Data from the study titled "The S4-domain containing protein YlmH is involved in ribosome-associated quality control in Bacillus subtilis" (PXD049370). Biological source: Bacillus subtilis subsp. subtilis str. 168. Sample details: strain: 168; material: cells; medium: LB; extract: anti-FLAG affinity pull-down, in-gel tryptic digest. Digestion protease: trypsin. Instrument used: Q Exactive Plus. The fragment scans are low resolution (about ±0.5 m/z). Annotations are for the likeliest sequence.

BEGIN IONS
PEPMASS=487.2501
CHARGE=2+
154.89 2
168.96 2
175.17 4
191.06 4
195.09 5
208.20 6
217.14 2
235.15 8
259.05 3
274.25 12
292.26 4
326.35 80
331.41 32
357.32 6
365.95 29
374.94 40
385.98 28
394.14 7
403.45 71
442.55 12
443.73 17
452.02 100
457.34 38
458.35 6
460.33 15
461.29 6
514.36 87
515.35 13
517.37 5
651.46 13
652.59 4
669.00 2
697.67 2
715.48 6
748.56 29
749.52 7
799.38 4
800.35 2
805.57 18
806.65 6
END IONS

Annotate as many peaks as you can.
175.17 y1 +R, 457.34 y4 +PGQ, 514.36 y5 +G, 651.46 y6 +H, 326.35 y6++, 748.56 y7 +P, 374.94 y7++, 805.57 y8 +G, 403.45 y8++, 452.02 y9++ +P, 460.33 b5, 517.37 b6 +G, 799.38 b9 +PGQ, 208.20 b3-H2O, 458.35 y4 isotope, 515.35 y5 isotope, 652.59 y6 isotope, 749.52 y7 isotope, 800.35 b9 isotope, 806.65 y8 isotope

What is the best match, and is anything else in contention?
APGPHGPGQR
Est. probability: 99%
Other contenders: none close

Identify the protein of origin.
Small ribosomal subunit protein uS4 (rpsD, P21466), residues 32 to 41.